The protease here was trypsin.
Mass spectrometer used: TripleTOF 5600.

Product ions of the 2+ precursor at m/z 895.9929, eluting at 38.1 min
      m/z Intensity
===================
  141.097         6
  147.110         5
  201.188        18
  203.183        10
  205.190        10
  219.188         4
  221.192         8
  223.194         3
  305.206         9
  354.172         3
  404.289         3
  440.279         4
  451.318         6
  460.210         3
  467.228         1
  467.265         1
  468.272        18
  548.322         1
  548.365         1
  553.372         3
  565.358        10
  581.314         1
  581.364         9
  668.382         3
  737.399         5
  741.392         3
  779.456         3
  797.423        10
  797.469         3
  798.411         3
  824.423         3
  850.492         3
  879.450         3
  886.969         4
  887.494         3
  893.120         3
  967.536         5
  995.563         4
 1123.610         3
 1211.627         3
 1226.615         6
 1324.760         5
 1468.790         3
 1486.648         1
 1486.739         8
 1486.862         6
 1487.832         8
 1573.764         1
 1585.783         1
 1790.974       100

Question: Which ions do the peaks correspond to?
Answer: 451.318 = y1, 565.358 = y2, 737.399 = y4, 1123.610 = y8, 468.272 = b1, 581.364 = b2, 668.382 = b3, 797.423 = b4, 967.536 = b6, 1226.615 = b9, 440.279 = a1, 553.372 = a2, 886.969 = precursor-H2O++, 887.494 = precursor-NH3++, 1790.974 = precursor

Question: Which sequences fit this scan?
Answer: [iTRAQ8plex]-YLSEVASGDNK[iTRAQ8plex] 99%

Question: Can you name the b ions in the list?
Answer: b1, b2, b3, b4, b6 and b9.

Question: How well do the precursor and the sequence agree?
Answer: The theoretical m/z is 895.9909, which gives an error of +2.3 ppm.

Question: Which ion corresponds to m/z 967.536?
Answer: The peak at m/z 967.536 belongs to b6, i.e. the first 6 residues (YLSEVA), charge 1+.

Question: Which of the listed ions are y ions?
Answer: y1, y2, y4 and y8.